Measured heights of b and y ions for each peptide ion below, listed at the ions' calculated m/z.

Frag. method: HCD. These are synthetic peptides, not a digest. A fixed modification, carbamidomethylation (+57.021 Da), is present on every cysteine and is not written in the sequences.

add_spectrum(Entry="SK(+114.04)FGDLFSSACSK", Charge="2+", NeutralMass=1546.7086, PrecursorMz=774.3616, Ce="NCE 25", msms={1218.546: (999, "y11"), 1071.478: (500, "y10"), 330.177: (340, "b2"), 639.277: (240, "y6"), 477.246: (210, "b3"), 786.345: (180, "y7"), 899.429: (130, "y8"), 730.846: (120, "y12^2+"), 762.378: (110, "b6"), 909.446: (100, "b7"), 394.175: (80, "y3"), 1014.456: (80, "y9"), 552.245: (60, "y5"), 147.113: (50, "y1"), 234.145: (50, "y2"), 465.213: (50, "y4"), 649.294: (50, "b5")})

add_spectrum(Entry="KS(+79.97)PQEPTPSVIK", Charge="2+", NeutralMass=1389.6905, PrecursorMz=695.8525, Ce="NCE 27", msms={1095.604: (999, "y10"), 741.451: (709, "y7"), 296.101: (420, "b2"), 548.306: (310, "y10^2+"), 260.197: (250, "y2"), 543.350: (250, "y5"), 147.113: (230, "y1"), 650.255: (220, "b5"), 870.493: (210, "y8"), 1131.508: (160, "b10"), 1244.592: (140, "b11"), 848.355: (90, "b7"), 521.212: (60, "b4"), 998.552: (60, "y9"), 1032.440: (60, "b9"), 359.265: (50, "y3"), 1262.603: (40, "y11")})

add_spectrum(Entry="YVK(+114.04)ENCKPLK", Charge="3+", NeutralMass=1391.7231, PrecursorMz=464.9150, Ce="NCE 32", msms={565.803: (999, "y8^2+"), 357.250: (819, "y3"), 147.113: (500, "y1"), 888.461: (470, "y7"), 615.337: (450, "y9^2+"), 759.418: (330, "y6"), 263.139: (240, "b2"), 260.197: (150, "y2"), 645.375: (150, "y5"), 485.345: (130, "y4"), 444.734: (110, "y7^2+"), 505.277: (80, "b3")})

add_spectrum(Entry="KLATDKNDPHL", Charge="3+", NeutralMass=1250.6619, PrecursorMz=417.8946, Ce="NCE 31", msms={366.214: (999, "y3"), 269.161: (360, "y2"), 443.735: (200, "b8^2+"), 386.222: (190, "b7^2+"), 595.283: (130, "y5"), 529.298: (120, "b5"), 132.102: (100, "y1"), 505.749: (100, "y9^2+"), 481.241: (70, "y4"), 562.291: (60, "y10^2+"), 242.186: (50, "b2"), 362.193: (50, "y6^2+"), 470.230: (40, "y8^2+"), 560.791: (40, "b10^2+"), 838.405: (40, "y7"), 939.453: (40, "y8"), 313.223: (30, "b3"), 492.261: (30, "b9^2+"), 657.393: (30, "b6"), 723.378: (20, "y6")})

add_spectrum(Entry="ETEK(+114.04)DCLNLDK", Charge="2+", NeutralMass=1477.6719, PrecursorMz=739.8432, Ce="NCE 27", msms={877.408: (999, "y7"), 262.140: (589, "y2"), 489.267: (460, "y4"), 375.224: (390, "y3"), 762.381: (350, "y6"), 624.798: (320, "y9^2+"), 147.113: (300, "y1"), 560.277: (290, "y8^2+"), 1119.546: (280, "y8"), 675.322: (230, "y10^2+"), 1248.589: (180, "y9"), 602.351: (140, "y5"), 231.098: (100, "b2"), 1104.463: (90, "b8")})

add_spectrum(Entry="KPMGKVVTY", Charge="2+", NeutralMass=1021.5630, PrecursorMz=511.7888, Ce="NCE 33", msms={182.081: (999, "y1"), 283.129: (899, "y2"), 894.475: (579, "y8"), 447.741: (470, "y8^2+"), 414.217: (420, "b4"), 740.449: (400, "b7"), 666.382: (240, "y6"), 226.155: (230, "b2"), 641.380: (230, "b6"), 797.423: (230, "y7"), 542.312: (150, "b5"), 421.252: (120, "b8^2+"), 357.195: (100, "b3"), 370.728: (60, "b7^2+"), 841.496: (50, "b8"), 321.194: (40, "b6^2+"), 382.197: (30, "y3"), 481.266: (20, "y4"), 609.361: (20, "y5")})

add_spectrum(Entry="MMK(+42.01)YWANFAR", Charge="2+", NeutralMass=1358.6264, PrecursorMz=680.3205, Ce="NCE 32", msms={927.447: (999, "y7"), 764.384: (799, "y6"), 1097.553: (500, "y8"), 433.194: (400, "b3"), 578.305: (320, "y5"), 507.267: (140, "y4"), 175.119: (90, "y1"), 1228.593: (90, "y9"), 263.088: (40, "b2"), 393.224: (40, "y3"), 596.257: (40, "b4"), 549.280: (30, "y8^2+")})

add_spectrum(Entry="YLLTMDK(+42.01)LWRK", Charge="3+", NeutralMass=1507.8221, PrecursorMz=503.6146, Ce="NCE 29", msms={616.845: (999, "y9^2+"), 560.303: (410, "y8^2+"), 673.387: (210, "y10^2+"), 277.155: (150, "b2"), 509.779: (150, "y7^2+"), 887.510: (80, "y6"), 1018.550: (80, "y7"), 489.293: (70, "y3"), 602.377: (50, "y4"), 772.483: (50, "y5"), 1119.598: (50, "y8"), 303.214: (40, "y2"), 386.745: (30, "y5^2+"), 444.259: (30, "y6^2+"), 147.113: (20, "y1")})